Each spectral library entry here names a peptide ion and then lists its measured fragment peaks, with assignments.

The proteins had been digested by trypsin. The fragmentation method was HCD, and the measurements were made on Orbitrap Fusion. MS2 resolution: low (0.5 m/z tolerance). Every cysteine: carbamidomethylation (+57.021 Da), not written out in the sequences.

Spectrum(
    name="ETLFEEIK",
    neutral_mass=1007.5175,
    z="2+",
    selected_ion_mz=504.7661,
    ms2={
    120.24: 27,
    129.11: (18, "y1-H2O"),
    130.05: 11,
    136.08: 12,
    140.07: 13,
    147.11: (23, "y1"),
    159.03: 16,
    175.14: 13,
    185.13: 21,
    187.10: 16,
    203.13: (14, "a2"),
    213.02: (22, "b2-H2O"),
    231.07: (11, "b2"),
    233.12: 12,
    235.11: 13,
    260.14: (37, "y2"),
    277.14: 12,
    280.00: 11,
    308.14: 14,
    326.08: 13,
    333.24: (17, "y5(2+)"),
    371.31: 17,
    389.36: (24, "y3"),
    401.00: 14,
    406.16: 17,
    418.99: 12,
    473.23: (12, "b4-H2O"),
    500.31: (12, "y4-H2O"),
    518.26: (64, "y4"),
    519.26: 32,
    522.49: 18,
    526.78: 12,
    530.42: 13,
    579.06: 48,
    643.40: 15,
    664.13: 43,
    665.38: (100, "y5"),
    666.43: (42, "y5 13C"),
    778.47: (45, "y6"),
    779.45: (19, "y6 13C")
}
)
Reliability: 99%

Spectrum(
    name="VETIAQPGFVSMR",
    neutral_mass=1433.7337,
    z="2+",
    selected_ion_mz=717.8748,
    ms2={
    129.16: 4,
    173.14: 4,
    175.05: (4, "y1"),
    187.05: 10,
    200.11: 6,
    201.15: (7, "a2"),
    215.16: 7,
    229.10: (19, "b2"),
    230.06: 4,
    260.25: 5,
    286.14: 5,
    303.22: 4,
    312.13: (16, "b3-H2O"),
    326.14: 4,
    330.14: (21, "b3"),
    397.24: (8, "y7(2+)"),
    415.28: (6, "a4"),
    425.05: 7,
    441.31: 6,
    443.30: (8, "b4"),
    459.21: 6,
    483.76: 5,
    496.22: (5, "b5-H2O"),
    514.29: (6, "b5"),
    553.83: 4,
    624.36: (5, "b6-H2O"),
    708.83: (9, "prec-H2O(2+)"),
    711.91: 5,
    793.47: (100, "y7"),
    794.48: (24, "y7 13C"),
    795.41: 4,
    921.47: (25, "y8"),
    922.41: (7, "y8 13C"),
    975.45: (5, "y9-NH3"),
    992.48: (40, "y9"),
    993.49: (17, "y9 13C"),
    1105.57: (7, "y10"),
    1106.46: (5, "y10 13C"),
    1206.68: (16, "y11"),
    1207.62: (5, "y11 13C")
}
)
Reliability: 99%